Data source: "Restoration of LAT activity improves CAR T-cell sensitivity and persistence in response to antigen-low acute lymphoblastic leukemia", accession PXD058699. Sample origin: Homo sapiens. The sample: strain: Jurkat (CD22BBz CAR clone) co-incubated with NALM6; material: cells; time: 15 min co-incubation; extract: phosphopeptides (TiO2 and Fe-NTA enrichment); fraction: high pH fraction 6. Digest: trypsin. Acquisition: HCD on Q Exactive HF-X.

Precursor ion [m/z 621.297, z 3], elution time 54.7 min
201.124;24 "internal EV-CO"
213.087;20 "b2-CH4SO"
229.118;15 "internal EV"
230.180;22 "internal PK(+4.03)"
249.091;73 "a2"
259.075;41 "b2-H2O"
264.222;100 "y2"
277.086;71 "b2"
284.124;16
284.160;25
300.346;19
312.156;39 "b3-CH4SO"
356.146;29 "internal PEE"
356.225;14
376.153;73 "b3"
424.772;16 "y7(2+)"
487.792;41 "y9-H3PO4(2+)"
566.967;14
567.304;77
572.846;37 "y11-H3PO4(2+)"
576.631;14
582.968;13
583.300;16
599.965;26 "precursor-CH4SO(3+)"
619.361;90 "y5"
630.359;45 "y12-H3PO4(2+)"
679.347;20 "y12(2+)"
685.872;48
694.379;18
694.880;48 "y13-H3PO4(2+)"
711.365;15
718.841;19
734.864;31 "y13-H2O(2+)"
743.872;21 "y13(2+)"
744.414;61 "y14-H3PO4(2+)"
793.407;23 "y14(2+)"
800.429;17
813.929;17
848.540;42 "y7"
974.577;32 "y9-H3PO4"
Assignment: M(+15.99)EVEDGLGS(+79.97)PK(+4.03)PEEIK(+4.03) (confidence 0.99)
PTMs: oxidation on M1, phosphorylation on S9, a SILAC label on K11 and a SILAC label on K16
Chemical formula: C75H117[2H]8N18O32PS
Theoretical neutral mass: 1860.8668 Da
Explained intensity: 75%
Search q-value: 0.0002
Organism: Homo sapiens
Order taken from the database: M1-E2, D5-S9, P10-K11, P12-E14, I15-K16